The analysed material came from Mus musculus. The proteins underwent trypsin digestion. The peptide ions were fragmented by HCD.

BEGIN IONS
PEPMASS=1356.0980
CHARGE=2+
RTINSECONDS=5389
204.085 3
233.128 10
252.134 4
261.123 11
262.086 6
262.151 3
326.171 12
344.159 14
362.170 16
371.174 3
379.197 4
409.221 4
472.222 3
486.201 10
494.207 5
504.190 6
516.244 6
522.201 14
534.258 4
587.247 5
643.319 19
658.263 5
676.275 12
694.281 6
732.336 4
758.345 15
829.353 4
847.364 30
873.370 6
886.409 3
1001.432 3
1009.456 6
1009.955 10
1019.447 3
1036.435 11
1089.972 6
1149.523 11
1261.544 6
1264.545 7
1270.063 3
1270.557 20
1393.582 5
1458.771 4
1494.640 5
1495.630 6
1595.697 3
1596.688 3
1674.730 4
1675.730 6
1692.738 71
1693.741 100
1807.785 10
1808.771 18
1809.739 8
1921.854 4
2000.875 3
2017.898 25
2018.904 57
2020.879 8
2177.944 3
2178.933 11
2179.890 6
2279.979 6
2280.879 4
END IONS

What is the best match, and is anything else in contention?
ATPYTC(cam)PLDPTTEDIYDDSFFSR, 0.99

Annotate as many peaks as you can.
- y14 13C, 1693.74
- y14, 1692.74
- y17 13C, 2018.90
- y17, 2017.90
- y5, 643.32
- TPY internal, 362.17
- y6, 758.35
- TPY-H2O internal, 344.16
- PYTC(cam) internal, 522.20
- PLD internal, 326.17
- b6-H2O, 676.28
- y9, 1149.52
- y8, 1036.44
- y17 2+ 13C, 1009.96
- y15, 1807.79
- C(cam)PLD internal, 486.20
- y10, 1264.55
- b6, 694.28
- b15, 1675.73
- y7, 873.37
- y21-NH3 2+, 1261.54
- b5-H2O, 516.24
- y17 2+, 1009.46
- y11, 1393.58
- y12, 1494.64
- y14-H2O, 1674.73
- y3, 409.22
- PYTC(cam)PL internal, 732.34
- b3-H2O, 252.13
- b5, 534.26
- y17-NH3, 2000.88
- y18, 2177.94
- b9, 1019.45
- y13 13C, 1596.69
- C(cam)PL internal, 371.17
- y2, 262.15
- TC(cam)PL internal, 472.22
- y21 2+, 1270.06
- b8-H2O, 886.41
- y13, 1595.70
- b9-H2O, 1001.43

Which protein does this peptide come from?
Ubiquitin-like modifier-activating enzyme 7 (Uba7, Q9DBK7), residues 496 to 518 (not unique: other genes encoding it, 1).